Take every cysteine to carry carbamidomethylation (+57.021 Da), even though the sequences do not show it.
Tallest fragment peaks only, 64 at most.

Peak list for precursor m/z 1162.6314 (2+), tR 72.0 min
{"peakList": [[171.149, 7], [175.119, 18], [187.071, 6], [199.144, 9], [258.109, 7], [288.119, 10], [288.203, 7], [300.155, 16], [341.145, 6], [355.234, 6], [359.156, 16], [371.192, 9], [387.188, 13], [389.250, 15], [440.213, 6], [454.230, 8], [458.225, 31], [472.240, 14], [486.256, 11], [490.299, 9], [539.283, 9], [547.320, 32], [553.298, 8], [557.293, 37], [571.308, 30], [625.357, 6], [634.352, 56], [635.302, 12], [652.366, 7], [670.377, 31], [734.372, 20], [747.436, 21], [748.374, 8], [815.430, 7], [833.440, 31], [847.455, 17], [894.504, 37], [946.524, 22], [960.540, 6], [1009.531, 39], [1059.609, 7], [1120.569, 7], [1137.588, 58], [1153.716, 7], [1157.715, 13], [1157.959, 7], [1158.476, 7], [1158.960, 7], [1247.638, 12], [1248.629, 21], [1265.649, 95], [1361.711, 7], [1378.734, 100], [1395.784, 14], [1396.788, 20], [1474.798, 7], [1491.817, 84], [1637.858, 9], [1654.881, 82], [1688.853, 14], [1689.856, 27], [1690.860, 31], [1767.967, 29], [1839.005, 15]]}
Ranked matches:
1. VVTDAALYLLQQDFLSGTTIR (confidence 99%)
Modifications: none; Calculated mass: 2323.2424 Da; Precursor error: +2.5 ppm; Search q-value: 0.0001; Protein's organism: Synechocystis sp.; Observed mass: 2323.248 Da
Explained peaks: 1378.73 -> y12, 1265.65 -> y11, 1491.82 -> y13, 1654.88 -> y14, 1137.59 -> y10, 634.35 -> y6, 1009.53 -> y9, 557.29 -> b6, 894.50 -> y8, 547.32 -> y5, 833.44 -> b8, 670.38 -> b7, 1767.97 -> y15, 946.52 -> b9, 747.44 -> y7, 1248.63 -> y11-NH3, 175.12 -> y1, 359.16 -> int TDAA, 1839.01 -> y16, 389.25 -> y3, 387.19 -> int VTDA, 1247.64 -> y11-H2O, 486.26 -> b5, 288.12 -> int TDA, 490.30 -> y4, 539.28 -> b6-H2O, 371.19 -> int DAAL, 199.14 -> b2, 1637.86 -> y14-NH3, 1474.80 -> y13-NH3, 1120.57 -> y10-NH3, 1361.71 -> y12-NH3, 652.37 -> b7-H2O, 288.20 -> y2, 1059.61 -> b10, 815.43 -> b8-H2O, 171.15 -> a2, 258.11 -> int DAA, 355.23 -> int LLQ, 187.07 -> int DA

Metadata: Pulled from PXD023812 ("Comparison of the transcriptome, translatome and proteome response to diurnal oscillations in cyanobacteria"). Taxon: Synechocystis sp. PCC 6803 substr. GT-I. The enzyme used for digestion was trypsin. How were the spectra acquired? On Q Exactive HF, using HCD.